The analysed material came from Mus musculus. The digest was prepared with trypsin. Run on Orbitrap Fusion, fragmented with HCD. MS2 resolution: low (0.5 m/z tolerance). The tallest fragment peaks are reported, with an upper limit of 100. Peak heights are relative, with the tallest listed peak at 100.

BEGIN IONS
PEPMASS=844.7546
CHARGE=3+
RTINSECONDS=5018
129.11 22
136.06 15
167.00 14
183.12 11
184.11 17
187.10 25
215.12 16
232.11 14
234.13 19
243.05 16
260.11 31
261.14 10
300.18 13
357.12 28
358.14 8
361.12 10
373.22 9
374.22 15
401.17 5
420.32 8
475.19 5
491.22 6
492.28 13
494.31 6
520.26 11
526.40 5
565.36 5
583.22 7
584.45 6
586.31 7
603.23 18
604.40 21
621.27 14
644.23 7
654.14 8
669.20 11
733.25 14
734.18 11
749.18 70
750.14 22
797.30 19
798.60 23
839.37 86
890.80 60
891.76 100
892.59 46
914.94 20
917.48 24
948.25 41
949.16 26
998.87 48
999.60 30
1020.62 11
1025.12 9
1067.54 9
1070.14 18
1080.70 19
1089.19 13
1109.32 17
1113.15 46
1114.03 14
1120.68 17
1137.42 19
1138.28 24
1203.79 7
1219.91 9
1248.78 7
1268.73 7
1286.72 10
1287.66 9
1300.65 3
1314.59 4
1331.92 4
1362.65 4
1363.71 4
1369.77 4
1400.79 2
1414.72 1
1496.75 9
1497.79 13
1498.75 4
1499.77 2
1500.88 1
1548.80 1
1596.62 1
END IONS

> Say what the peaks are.
129.11	y1-H2O
136.06	Y immonium
232.11	a2
234.13	y2
243.05	b2-NH3
260.11	b2
357.12	b3-NH3
358.14	b3-NH3 13C
374.22	b3
420.32	y4
520.26	b4-NH3
565.36	y5-H2O
583.22	y5
621.27	b5-NH3
644.23	y11²⁺
733.25	b6-H2O
749.18	y13²⁺
798.60	y14²⁺
891.76	y16²⁺
948.25	y17²⁺
998.87	y18²⁺
1137.42	y20²⁺
1268.73	y11-H2O
1286.72	y11
1287.66	y11 13C
1496.75	y13

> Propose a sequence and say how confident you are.
QMNYTIGEVPISFVDRVYGESK (99%)

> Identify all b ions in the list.
b2 and b3.

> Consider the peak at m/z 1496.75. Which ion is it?
The signal at m/z 1496.75 corresponds to y13, namely the last 13 residues (PISFVDRVYGESK), charge 1+.

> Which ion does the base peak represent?
The annotation at m/z 891.76 is y16²⁺, which stands for the last 16 residues (GEVPISFVDRVYGESK), charge 2+.

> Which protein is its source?
Dolichol-phosphate mannosyltransferase subunit 1 (Dpm1, O70152), residues 219 to 240.